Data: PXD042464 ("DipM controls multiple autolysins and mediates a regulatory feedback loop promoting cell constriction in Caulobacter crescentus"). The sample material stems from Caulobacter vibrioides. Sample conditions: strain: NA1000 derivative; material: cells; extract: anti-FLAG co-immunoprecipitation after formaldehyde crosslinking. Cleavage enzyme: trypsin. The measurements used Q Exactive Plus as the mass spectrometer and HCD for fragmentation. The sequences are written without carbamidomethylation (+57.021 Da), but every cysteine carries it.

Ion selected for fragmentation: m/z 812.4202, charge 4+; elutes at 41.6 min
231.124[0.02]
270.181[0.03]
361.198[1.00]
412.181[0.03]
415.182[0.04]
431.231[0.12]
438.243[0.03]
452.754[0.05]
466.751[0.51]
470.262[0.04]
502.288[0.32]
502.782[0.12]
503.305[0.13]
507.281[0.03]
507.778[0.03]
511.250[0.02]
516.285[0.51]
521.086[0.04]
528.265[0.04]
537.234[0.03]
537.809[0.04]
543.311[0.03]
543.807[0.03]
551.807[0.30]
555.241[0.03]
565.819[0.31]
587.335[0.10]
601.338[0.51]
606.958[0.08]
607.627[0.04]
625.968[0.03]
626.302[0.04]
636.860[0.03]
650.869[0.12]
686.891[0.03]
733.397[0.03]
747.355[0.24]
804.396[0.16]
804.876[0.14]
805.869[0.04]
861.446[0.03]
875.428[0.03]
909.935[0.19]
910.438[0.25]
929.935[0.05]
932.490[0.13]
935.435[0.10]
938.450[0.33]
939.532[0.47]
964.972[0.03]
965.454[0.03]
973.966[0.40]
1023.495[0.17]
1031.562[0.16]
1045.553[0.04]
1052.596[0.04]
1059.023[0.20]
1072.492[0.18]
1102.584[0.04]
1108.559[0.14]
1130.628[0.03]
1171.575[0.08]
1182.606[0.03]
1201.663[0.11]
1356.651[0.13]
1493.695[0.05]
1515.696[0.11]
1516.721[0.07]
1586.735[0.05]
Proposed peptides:
#1 VGVKHPDQAVVAVAGPIDHGQVHMTNLDWR, probability 0.99
Modifications: none
Formula: C143H224N44O41S
Precursor error: +0.0 ppm
Cleavages seen: 17 of 29
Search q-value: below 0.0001
Protein match: Glucokinase (glk, B8GXA8)
Protein positions: 59-88
Ions assigned:
m/z 270.181: int. AVV
m/z 361.198: y2
m/z 412.181: int. PDQA
m/z 431.231: b8++
m/z 466.751: b9++
m/z 503.305: b5-H2O
m/z 507.281: b10-H2O++
m/z 507.778: b10-NH3++
m/z 511.250: int. PDQAV
m/z 516.285: b10++
m/z 565.819: b11++
m/z 601.338: b12++
m/z 606.958: y15+++
m/z 625.968: y16+++
m/z 626.302: y16+++ iso1
m/z 650.869: b13++
m/z 733.397: b7
m/z 747.355: y12++
m/z 804.396: y6
m/z 804.876: y13++
m/z 861.446: b8
m/z 909.935: y15++
m/z 910.438: y15++ iso1
m/z 929.935: y16-NH3++
m/z 932.490: b9
m/z 935.435: y7
m/z 938.450: y16++
m/z 964.972: y17-H2O++
m/z 965.454: y17-NH3++
m/z 973.966: y17++
m/z 1023.495: y18++
m/z 1031.562: b10
m/z 1059.023: y19++
m/z 1072.492: y8
m/z 1108.559: y20++
m/z 1130.628: b11
m/z 1171.575: y9
m/z 1201.663: b12
m/z 1356.651: y11
m/z 1493.695: y12